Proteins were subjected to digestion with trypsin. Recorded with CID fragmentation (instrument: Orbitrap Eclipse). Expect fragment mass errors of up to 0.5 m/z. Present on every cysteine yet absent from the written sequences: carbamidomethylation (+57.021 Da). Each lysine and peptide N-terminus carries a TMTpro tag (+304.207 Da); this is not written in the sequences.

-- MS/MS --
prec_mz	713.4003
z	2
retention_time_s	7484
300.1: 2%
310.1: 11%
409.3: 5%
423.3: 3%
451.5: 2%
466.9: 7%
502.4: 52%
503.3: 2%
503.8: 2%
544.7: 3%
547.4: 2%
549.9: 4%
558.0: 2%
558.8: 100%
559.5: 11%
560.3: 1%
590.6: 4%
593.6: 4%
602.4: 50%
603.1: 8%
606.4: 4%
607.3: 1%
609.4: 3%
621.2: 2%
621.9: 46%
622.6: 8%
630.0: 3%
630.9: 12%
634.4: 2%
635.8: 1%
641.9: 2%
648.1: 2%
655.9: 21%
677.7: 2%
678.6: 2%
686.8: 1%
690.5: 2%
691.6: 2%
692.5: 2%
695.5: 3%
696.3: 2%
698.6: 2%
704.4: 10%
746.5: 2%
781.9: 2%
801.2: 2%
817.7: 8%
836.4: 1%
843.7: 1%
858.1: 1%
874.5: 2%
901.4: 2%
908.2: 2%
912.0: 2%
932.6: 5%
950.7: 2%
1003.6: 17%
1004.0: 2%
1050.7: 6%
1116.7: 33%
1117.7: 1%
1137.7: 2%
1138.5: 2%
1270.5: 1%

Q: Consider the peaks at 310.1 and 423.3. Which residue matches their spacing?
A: They sit 113.2 apart, and that matches leucine or isoleucine (L/I) (residue mass 113.1).

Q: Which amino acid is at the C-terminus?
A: F, that is, phenylalanine.

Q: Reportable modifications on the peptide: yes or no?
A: Nope.

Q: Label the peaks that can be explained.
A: 310.1 = y3; 423.3 = y4; 609.4 = y6; 1050.7 = y10; 590.6 = b3; 817.7 = b5; 1003.6 = b7; 1116.7 = b8; 1117.7 = b8 iso1

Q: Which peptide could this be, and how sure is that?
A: ATINIDAISGF (0.99)